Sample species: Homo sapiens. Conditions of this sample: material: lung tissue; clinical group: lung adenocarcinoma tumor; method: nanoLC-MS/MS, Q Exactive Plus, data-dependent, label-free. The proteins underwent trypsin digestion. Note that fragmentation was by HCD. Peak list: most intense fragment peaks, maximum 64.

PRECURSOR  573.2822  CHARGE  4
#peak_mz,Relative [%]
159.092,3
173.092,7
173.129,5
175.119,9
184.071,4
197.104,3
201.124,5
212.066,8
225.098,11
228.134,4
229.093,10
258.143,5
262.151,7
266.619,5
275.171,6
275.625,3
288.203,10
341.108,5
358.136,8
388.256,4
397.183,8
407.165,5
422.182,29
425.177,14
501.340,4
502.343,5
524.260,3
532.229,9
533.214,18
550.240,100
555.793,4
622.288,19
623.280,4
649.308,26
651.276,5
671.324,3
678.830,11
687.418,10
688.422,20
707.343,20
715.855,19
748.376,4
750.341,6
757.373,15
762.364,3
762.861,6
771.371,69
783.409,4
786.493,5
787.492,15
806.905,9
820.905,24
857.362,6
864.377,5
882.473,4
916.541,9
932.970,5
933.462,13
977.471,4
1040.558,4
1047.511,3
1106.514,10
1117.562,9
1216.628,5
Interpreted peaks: {"y1": 175.119, "y2": 262.151, "y3": 422.182, "y4": 550.240, "y4++": 275.625, "y5": 649.308, "y6": 748.376, "y8": 933.462, "y16++": 932.970, "b4": 425.177, "b6": 651.276, "b7": 750.341, "b8": 864.377, "b9": 977.471, "b10": 1106.514, "b11++": 622.288, "b12++": 678.830, "b13++": 707.343, "b14++": 771.371, "b15++": 820.905, "y4-H2O": 532.229, "y4-NH3": 533.214, "y4-H2O++": 266.619, "b4-H2O": 407.165, "b14-H2O++": 762.364, "b14-NH3++": 762.861, "a2": 173.092, "a4": 397.183, "a6": 623.280, "internal-SH-CO": 197.104, "internal-SH": 225.098, "internal-NI": 228.134}
Putative peptide: AESHPEVNIEHLGQVVQC[+57.0215]SR selected as M+1
Reliability: high
Could also be: none
Molecular formula: C95H153N31O33S
Monoisotopic mass: 2288.0968 Da
Share of listed intensity explained: 67%
From protein: Mucin-5AC (MUC5AC, P98088)
Neutral mass: 2289.100 Da (M+1 peak)